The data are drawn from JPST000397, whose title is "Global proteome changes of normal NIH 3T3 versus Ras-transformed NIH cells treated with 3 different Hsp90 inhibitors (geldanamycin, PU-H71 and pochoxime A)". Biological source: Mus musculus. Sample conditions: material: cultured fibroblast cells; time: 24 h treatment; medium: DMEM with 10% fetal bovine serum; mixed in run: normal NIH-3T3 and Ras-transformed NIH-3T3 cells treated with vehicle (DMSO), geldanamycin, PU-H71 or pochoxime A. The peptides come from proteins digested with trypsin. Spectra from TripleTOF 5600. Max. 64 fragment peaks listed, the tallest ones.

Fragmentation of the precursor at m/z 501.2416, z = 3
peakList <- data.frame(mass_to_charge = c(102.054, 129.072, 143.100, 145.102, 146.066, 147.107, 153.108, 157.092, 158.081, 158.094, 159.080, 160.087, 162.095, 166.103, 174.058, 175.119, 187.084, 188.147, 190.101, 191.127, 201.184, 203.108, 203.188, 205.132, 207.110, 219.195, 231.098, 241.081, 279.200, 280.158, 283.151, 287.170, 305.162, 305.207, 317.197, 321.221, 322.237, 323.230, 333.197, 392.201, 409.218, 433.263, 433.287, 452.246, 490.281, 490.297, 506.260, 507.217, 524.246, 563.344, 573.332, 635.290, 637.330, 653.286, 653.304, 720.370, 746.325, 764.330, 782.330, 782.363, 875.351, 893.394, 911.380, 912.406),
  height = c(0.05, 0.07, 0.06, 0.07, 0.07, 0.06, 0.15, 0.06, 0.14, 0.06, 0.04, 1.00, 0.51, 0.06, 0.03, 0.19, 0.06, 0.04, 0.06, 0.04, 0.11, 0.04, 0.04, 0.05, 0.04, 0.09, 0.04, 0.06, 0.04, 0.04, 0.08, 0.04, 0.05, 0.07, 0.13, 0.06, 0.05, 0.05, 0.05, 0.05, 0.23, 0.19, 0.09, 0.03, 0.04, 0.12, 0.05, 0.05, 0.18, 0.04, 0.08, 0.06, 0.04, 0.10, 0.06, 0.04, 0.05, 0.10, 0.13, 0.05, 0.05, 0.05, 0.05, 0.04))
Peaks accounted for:
175.119: y1 +R
409.218: y3 +SF
524.246: y4 +D
653.286: y5 +E
782.330: y6 +E
911.380: y7 +E
433.263: b1 +[iTRAQ8plex]-Q
490.297: b2 +G
720.370: b4 +TE
158.094: y1-NH3
305.162: y2-NH3
507.217: y4-NH3
764.330: y6-H2O
573.332: b3-H2O
563.344: a3
102.054: imm(E)
Assignment: [iTRAQ8plex]-QGTEEEDSFR
ID confidence: 99%
Modifications: an iTRAQ 8-plex tag on the N-terminus | Intensity explained: 28% | Backbone bonds with an ion: 8 of 9 | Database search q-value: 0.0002 | Protein: Protein mono-ADP-ribosyltransferase PARP3 (Parp3, Q3ULW8) | Observed mass: 1500.703 Da